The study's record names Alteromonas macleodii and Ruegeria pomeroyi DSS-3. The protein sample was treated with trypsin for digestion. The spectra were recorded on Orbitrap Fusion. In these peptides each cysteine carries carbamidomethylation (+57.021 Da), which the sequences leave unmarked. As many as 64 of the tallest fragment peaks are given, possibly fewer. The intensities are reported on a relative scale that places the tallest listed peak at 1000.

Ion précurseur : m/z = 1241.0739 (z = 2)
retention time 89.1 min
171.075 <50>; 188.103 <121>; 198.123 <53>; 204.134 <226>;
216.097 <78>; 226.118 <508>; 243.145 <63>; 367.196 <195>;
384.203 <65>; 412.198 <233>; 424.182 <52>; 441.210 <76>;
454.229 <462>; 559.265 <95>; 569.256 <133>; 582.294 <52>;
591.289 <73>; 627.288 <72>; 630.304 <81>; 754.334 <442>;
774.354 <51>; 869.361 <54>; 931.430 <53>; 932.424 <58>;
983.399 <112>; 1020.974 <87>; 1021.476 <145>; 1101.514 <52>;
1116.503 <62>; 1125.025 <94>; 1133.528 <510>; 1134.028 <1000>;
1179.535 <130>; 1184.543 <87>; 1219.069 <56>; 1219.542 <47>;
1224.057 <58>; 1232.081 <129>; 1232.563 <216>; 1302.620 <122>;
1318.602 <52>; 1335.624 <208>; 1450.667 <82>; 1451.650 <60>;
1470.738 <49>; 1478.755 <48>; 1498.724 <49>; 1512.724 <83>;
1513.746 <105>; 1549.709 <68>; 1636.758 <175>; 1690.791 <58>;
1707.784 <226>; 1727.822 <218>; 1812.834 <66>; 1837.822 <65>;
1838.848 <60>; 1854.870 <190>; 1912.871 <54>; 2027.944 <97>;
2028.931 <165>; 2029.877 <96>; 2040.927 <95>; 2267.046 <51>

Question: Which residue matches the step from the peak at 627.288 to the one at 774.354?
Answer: The residue matching the gap of 147.066 is phenylalanine (F), residue mass 147.068.

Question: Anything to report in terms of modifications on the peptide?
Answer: No, nothing to report.

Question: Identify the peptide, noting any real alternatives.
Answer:
- NTPQWFASVDRPVNDGQDSYGK | 0.99

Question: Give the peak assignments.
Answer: y2+ (204.13), y3+ (367.20), y4+ (454.23), y5+ (569.26), y7+ (754.33), y8+ (869.36), y9+ (983.40), y11+ (1179.54), y12+ (1335.62), y13+ (1450.67), y14+ (1549.71), y15+ (1636.76), y16+ (1707.78), y17+ (1854.87), y18+ (2040.93), y18++ (1020.97), y20++ (1133.53), b2+ (216.10), b4+ (441.21), b5+ (627.29), b6+ (774.35), b8+ (932.42), b11+ (1302.62), b13+ (1498.72), b15+ (1727.82), b17+ (1912.87), b18+ (2027.94), y12-NH3+ (1318.60), y16-NH3+ (1690.79), y17-NH3+ (1837.82), y20-NH3++ (1125.03), b4-NH3+ (424.18), a2+ (188.10), a13+ (1470.74), prec-H2O++ (1232.08), prec-NH3++ (1232.56), internal PQ-CO (198.12), internal PQ (226.12), internal PQW (412.20), internal PQWF (559.27), internal PQWFA (630.30), y18++ 13C (1021.48), y20++ 13C (1134.03), b18+ 13C (2028.93)

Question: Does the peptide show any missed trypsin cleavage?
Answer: No missed cleavages.